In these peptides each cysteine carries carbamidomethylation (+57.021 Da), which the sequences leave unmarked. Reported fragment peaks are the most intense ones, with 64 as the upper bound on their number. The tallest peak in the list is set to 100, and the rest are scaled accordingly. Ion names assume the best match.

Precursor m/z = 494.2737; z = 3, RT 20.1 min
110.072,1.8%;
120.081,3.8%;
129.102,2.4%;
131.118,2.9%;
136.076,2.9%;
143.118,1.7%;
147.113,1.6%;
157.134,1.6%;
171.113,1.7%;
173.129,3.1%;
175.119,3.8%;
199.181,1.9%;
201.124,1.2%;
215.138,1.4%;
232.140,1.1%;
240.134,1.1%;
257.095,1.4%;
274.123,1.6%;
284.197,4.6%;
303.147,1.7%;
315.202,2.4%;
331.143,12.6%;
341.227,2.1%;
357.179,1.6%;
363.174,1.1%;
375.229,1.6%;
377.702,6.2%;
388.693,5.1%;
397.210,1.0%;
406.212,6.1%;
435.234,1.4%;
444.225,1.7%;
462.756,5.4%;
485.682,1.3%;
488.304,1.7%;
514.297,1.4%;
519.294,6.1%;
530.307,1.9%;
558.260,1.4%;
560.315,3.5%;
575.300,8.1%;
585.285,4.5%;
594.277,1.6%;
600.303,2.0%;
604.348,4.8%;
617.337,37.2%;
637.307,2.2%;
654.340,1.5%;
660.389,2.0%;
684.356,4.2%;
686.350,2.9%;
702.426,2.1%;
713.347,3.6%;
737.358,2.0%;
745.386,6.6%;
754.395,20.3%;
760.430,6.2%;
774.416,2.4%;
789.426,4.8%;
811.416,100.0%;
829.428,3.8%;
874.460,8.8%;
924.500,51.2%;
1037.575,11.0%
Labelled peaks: 811.416 (y8); 924.500 (y9); 617.337 (y6); 754.395 (y7); 331.143 (b3); 1037.575 (y10); 377.702 (y7++); 406.212 (y8++); 519.294 (y10++); 462.756 (y9++); 604.348 (y12++); 284.197 (internal GLL); 684.356 (y13++); 175.119 (y1); 560.315 (y5); 173.129 (internal TV-CO); 600.303 (y6-NH3); 110.072 (imm. H); 171.113 (internal GL); 444.225 (b4); 303.147 (a3); 143.118 (internal GL-CO); 274.123 (b2); 201.124 (internal TV); 397.210 (y8-H2O++)
Candidate: LCGLLIGHGGQTVR
Assignment confidence: confident
Mods: only the fixed ones
Chemical formula: C63H109N21O18S
Error: +0.8 ppm
Explained intensity: 73%
Bonds covered: 10 of 13
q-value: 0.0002
Observed mass: 1479.799 Da
Order taken from the database: G10-V13

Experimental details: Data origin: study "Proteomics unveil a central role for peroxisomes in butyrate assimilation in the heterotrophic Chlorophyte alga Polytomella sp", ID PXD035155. The origin of the sample is Polytomella sp. SAG 198.80. The sample: strain: SAG 198.80; material: cells; medium: HBP medium with butyrate (1 gC/L); time: exponential growth phase. Protein cleavage by trypsin. The peptides were measured on Q Exactive HF.